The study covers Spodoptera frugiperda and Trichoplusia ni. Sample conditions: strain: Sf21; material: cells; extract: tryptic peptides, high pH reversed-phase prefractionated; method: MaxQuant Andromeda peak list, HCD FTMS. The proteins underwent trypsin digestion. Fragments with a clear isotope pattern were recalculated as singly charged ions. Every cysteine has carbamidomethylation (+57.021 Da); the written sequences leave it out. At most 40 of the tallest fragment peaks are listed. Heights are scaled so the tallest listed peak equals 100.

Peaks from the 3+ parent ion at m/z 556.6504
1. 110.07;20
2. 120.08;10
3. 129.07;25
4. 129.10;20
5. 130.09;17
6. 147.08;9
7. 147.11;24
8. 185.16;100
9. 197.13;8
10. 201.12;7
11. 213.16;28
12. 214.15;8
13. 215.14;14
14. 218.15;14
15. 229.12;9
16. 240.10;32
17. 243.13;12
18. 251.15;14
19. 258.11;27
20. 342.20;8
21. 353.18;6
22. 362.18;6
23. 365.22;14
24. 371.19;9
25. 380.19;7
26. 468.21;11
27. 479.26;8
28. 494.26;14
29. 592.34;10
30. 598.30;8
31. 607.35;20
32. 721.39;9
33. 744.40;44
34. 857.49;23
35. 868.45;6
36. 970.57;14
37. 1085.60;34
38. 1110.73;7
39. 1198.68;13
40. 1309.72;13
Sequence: VLEQIDLLHLEFAK
Assignment confidence: almost certain, 99%
PTMs: none
Chemical formula: C78H126N18O22
Theoretical neutral mass: 1666.9294 Da
Precursor mass error: -0.0 ppm
Explained intensity: 85%
Cleavages seen: 12 of 13
What each peak is: 147.11 y1; 218.15 y2; 365.22 y3; 494.26 y4; 607.35 y5; 744.40 y6; 857.49 y7; 970.57 y8; 1085.60 y9; 1198.68 y10; 213.16 b2; 342.20 b3; 129.10 y1-H2O; 130.09 y1-NH3; 201.12 y2-NH3; 1309.72 y11-NH3; 185.16 a2; 215.14 internal LE-CO; 229.12 internal ID; 240.10 internal EQ-H2O; 243.13 internal LE; 251.15 internal LH; 258.11 internal EQ; 353.18 internal LEQ-H2O; 362.18 internal HLE-H2O; 371.19 internal LEQ; 380.19 internal HLE; 479.26 internal DLLH; 110.07 immonium H; 120.08 immonium F